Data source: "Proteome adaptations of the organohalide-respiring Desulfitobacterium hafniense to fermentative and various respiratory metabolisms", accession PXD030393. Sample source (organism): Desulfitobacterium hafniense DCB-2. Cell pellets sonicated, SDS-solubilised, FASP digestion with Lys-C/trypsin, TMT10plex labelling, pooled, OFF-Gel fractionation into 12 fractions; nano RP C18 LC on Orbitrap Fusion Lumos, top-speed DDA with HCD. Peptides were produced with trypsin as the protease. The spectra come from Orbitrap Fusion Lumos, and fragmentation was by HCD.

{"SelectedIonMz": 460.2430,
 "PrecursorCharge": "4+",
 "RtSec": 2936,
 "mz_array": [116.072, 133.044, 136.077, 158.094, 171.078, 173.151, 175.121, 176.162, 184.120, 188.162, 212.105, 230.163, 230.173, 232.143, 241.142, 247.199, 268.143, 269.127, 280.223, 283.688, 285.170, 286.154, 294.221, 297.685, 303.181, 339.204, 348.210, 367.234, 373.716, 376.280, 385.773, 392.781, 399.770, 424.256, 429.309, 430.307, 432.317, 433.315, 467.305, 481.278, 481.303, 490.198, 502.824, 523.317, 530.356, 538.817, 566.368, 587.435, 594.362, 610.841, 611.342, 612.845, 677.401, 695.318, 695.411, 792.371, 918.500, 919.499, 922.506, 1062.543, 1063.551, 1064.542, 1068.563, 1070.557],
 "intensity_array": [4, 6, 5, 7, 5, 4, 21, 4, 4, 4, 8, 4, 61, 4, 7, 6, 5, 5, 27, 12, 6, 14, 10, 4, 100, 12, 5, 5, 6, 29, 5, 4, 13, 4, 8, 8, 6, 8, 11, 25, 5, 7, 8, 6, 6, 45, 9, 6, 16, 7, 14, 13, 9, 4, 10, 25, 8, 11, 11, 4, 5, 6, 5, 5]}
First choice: (tmt)-HGGLTC(cam)TSSNAM(ox)K(tmt)
Est. probability: 98%
Modified residues: a TMT 6/10/11-plex tag on the N-terminus, carbamidomethylation on C6, oxidation on M12 and a TMT 6/10/11-plex tag on K13 | Elemental formula: C69[13C]8H130N20[15N]2O25S2 | Error: +10.9 ppm | Bond coverage: 7 of 12 | Protein match: Quinolinate synthase (nadA, B8FY93) | Position in protein: 148-160 | Measured neutral mass: 1836.943 Da | Order taken from the database: C6-A11
Assigned peaks: 230.173 whole tag | 376.280 y1 | 481.278 b3 | 594.362 b4 | 339.204 b5-H2O++ | 695.411 b5 | 677.401 b5-H2O | 566.368 a4 | 241.142 b3++ | 133.044 imm C(cam) | 530.356 y3-CH4SO | 523.317 y2 | 367.234 b1 | 348.210 b5++ | 297.685 b4++ | 184.120 b1++ | 424.256 b2